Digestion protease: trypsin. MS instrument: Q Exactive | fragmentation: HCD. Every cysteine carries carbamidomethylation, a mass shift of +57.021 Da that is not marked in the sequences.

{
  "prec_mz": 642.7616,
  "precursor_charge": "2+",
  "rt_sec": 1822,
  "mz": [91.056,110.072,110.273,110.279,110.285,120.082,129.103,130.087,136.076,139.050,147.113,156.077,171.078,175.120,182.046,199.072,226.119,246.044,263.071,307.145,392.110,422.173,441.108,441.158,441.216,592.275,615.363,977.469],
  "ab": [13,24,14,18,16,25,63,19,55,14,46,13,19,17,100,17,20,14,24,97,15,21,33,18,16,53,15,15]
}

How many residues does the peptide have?
11 residues.

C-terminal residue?
K = lysine.

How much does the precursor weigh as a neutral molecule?
The neutral mass is 1283.509 Da, from (m/z − 1.00728) × 2.

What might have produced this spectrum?
DM(+15.99)EDSVGLDCK, 99%

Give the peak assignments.
147.11  y1
307.15  y2
422.17  y3
592.28  y5
263.07  b2
392.11  b3
129.10  y1-H2O
130.09  y1-NH3
199.07  b2-CH4SO

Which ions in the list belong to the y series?
y1, y2, y3 and y5.